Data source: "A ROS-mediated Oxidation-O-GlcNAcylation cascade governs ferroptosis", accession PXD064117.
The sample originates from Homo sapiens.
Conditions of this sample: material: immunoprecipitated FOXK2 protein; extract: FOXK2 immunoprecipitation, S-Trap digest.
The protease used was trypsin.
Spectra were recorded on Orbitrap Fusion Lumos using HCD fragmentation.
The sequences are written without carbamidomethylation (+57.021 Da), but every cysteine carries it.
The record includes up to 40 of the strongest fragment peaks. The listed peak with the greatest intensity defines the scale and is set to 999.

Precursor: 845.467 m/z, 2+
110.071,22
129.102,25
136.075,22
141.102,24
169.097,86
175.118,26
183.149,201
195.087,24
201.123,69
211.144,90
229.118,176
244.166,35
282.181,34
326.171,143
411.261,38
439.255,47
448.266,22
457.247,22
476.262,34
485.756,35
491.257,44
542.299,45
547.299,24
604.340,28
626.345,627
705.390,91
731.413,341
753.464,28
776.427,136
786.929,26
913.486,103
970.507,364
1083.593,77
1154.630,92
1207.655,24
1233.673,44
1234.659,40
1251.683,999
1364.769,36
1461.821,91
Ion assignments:
y13: 1251.68
y13++: 626.35
y10: 970.51
y15++: 731.41
int. PI-CO: 183.15
b2: 229.12
b3: 326.17
y8: 776.43
y9: 913.49
y12: 1154.63
y15: 1461.82
y7: 705.39
int. PI: 211.14
int. PA: 169.10
y11: 1083.59
a2: 201.12
b4: 439.26
y11++: 542.30
y5: 491.26
y13-H2O: 1233.67
y13-NH3: 1234.66
a4: 411.26
y14: 1364.77
y10++: 485.76
int. PAIGH: 476.26
int. IPA: 282.18
y6: 604.34
y16-H2O++: 786.93
y1: 175.12
int. PAIGHA: 547.30
int. PA-CO: 141.10
int. GH: 195.09
imm(H): 110.07
y9++: 457.25
Sequence: VEPIPAIGHATLGTASR [high]
Chemical formula: C74H124N22O23; Matched intensity: 96%; Bonds covered: 12 of 16; Protein match: Forkhead box protein K2 (FOXK2, Q01167); Residues: 528-544; Protein's organism: Homo sapiens